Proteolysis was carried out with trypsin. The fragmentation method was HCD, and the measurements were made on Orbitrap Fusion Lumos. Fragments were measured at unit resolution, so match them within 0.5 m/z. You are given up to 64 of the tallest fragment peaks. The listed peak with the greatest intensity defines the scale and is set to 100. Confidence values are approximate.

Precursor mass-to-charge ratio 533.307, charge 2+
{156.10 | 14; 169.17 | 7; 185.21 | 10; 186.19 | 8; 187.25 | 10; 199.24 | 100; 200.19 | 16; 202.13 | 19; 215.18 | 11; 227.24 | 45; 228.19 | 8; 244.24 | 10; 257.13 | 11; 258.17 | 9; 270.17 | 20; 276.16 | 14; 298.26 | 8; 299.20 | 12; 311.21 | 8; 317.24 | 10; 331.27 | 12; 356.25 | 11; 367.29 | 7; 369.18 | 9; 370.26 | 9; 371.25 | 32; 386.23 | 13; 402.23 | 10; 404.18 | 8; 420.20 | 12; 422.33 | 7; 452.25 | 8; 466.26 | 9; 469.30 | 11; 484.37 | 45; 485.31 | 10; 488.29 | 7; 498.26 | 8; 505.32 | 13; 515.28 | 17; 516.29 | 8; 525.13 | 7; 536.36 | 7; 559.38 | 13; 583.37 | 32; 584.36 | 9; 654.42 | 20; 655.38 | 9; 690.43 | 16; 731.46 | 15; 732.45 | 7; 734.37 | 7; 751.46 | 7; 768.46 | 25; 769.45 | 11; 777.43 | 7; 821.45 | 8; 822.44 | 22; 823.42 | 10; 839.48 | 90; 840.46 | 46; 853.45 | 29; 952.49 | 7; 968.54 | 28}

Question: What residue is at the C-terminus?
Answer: The residue is histidine (H).

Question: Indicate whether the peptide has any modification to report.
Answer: No, there is none to report.

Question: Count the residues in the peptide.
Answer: Length: 10 residues.

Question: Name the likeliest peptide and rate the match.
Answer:
- LIANAVLTNH (99%)

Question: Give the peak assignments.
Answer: 156.10 = y_1, 270.17 = y_2, 371.25 = y_3, 484.37 = y_4, 583.37 = y_5, 654.42 = y_6, 768.46 = y_7, 839.48 = y_8, 952.49 = y_9, 227.24 = b_2, 298.26 = b_3, 751.46 = y_7-NH3, 821.45 = y_8-H2O, 822.44 = y_8-NH3, 199.24 = a_2, 466.26 = y_4-H2O or b_5-NH3, 485.31 = y_4 13C, 584.36 = y_5 13C, 655.38 = y_6 13C, 769.45 = y_7 13C, 823.42 = y_8-NH3 13C, 840.46 = y_8 13C